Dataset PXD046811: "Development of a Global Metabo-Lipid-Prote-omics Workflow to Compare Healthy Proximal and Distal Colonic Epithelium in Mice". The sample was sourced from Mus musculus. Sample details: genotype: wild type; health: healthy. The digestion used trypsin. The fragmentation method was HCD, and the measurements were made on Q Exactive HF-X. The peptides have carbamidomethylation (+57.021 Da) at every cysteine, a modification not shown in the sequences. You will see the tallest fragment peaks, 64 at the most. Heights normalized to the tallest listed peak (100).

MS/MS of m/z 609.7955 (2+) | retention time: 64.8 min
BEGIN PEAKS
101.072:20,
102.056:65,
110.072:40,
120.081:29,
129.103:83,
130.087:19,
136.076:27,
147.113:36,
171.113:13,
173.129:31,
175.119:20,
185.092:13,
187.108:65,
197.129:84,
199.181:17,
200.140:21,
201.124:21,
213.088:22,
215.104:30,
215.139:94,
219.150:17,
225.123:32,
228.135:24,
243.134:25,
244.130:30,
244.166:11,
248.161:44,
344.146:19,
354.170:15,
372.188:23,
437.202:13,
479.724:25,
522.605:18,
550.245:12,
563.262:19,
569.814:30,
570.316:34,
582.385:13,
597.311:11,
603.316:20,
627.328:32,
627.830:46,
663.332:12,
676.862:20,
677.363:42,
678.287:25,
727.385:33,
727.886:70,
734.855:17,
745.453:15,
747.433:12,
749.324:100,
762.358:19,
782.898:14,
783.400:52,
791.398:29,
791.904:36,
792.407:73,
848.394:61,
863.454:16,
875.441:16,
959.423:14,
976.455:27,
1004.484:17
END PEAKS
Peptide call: DVELYEHWK (99%)
Modified residues: none
Molecular formula: C57H79N13O17
Calculated mass: 1217.5717 Da
Intensity explained: 22%
Bond coverage: 4 of 8
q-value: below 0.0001
From protein: ATP-binding cassette sub-family C member 9 (Abcc9, P70170)
Position in protein: 900-908
Taxon: Mus musculus
Observed mass: 1217.576 Da
Ions assigned:
imm. E 102.056
imm. H 110.072
y1-H2O 129.103
y1-NH3 130.087
imm. Y 136.076
y1 147.113
a2 187.108
b2 215.104
b3 344.146
y5 762.358
y6 875.441
y7 1004.484